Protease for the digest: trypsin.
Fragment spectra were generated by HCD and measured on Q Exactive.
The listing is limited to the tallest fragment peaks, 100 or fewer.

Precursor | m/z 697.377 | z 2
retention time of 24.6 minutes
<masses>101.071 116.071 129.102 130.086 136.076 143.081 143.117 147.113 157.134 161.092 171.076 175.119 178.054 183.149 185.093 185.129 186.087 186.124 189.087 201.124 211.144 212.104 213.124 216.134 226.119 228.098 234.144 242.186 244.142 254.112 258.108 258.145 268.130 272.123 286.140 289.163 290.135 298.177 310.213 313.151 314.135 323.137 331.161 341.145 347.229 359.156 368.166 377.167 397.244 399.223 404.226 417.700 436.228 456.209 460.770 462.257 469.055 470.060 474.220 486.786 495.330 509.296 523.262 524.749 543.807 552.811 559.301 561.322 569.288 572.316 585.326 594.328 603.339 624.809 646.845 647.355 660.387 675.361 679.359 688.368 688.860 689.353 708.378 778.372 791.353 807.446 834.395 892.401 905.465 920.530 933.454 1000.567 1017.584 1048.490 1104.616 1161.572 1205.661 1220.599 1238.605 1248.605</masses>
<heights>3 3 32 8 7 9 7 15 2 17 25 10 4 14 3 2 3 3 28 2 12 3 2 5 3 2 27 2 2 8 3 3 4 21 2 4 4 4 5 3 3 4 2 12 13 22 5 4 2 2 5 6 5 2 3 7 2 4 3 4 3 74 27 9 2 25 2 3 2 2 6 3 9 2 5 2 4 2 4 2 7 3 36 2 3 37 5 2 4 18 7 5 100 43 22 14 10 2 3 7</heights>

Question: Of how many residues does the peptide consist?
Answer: Peptide length = 12 residues.

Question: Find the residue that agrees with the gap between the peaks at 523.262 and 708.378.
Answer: Taking the difference yields 185.116, in agreement with lysine (K) with carbamidomethylation, residue mass 185.116.

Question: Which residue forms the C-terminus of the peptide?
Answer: R, arginine.

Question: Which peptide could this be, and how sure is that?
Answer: TSTSPIVK[+57.0215]SFNR
Confidence in the match: very likely

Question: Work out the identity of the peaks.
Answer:
a2: 161.092
b2-H2O: 171.076
y1: 175.119
int PI-CO: 183.149
int SP: 185.093
b2: 189.087
int PI: 211.144
int TSP-H2O: 268.130
b3-H2O: 272.123
int TSP: 286.140
y2: 289.163
b3: 290.135
int SPI: 298.177
int PIV: 310.213
b4-H2O: 359.156
b4: 377.167
int SPIV: 397.244
int TSPI: 399.223
y6^2: 404.226
y3: 436.228
b5-H2O: 456.209
y7^2: 460.770
b5: 474.220
int PIVK[+57.0215]: 495.330
y8^2: 509.296
y4: 523.262
y9-H2O^2: 543.807
y9^2: 552.811
b6-H2O: 569.288
y10-H2O^2: 594.328
y10^2: 603.339
y11^2: 646.845
precursor-H2O^2: 688.368
precursor-NH3^2: 688.860
y5: 708.378
y6: 807.446
y7: 920.530
y8: 1017.584
y9: 1104.616
y10: 1205.661

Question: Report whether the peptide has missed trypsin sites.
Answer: No site was missed.

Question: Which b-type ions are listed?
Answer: b2, b3, b4 and b5.